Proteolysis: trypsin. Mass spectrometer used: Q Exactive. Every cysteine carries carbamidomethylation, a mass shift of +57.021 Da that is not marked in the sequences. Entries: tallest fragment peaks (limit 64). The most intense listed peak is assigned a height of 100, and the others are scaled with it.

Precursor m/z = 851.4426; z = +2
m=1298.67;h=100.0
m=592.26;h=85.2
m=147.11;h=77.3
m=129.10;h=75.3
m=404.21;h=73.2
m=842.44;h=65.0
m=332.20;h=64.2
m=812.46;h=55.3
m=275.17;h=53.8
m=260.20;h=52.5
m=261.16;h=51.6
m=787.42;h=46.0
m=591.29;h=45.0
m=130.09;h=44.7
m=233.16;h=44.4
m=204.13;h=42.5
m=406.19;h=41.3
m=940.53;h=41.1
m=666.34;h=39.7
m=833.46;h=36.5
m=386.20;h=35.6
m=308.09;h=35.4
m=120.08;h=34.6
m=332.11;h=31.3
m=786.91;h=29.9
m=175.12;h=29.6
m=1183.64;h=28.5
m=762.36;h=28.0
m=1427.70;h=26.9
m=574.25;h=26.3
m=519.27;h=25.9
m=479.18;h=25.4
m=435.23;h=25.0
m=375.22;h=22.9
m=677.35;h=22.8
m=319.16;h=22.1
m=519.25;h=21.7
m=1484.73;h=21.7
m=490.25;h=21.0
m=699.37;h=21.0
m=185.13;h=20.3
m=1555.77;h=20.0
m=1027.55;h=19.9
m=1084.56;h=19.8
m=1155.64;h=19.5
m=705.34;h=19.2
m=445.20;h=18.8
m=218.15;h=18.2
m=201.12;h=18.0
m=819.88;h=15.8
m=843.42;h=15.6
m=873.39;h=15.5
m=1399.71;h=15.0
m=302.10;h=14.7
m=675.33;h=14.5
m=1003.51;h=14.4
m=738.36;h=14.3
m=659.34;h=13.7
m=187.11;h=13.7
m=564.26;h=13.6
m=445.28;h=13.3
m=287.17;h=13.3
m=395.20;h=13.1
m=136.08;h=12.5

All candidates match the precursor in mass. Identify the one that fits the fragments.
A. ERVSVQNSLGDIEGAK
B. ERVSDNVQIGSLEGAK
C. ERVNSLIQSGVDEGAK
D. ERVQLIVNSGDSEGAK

C

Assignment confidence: 99%
What each peak is: 129.10 y1-H2O; 130.09 y1-NH3; 147.11 y1; 201.12 y2-NH3; 218.15 y2; 275.17 y3; 302.10 internal DEG; 386.20 y4-H2O; 404.21 y4; 519.25 y5; 659.34 y13^2; 675.33 y7; 699.37 b6; 705.34 b13-H2O^2; 762.36 y8; 786.91 y15^2; 812.46 b7; 842.44 p-H2O^2; 873.39 y9-NH3; 940.53 b8; 1003.51 y10; 1027.55 b9; 1084.56 b10; 1155.64 a11; 1183.64 b11; 1298.67 b12; 1399.71 y14-NH3; 1427.70 b13; 1484.73 b14; 1555.77 b15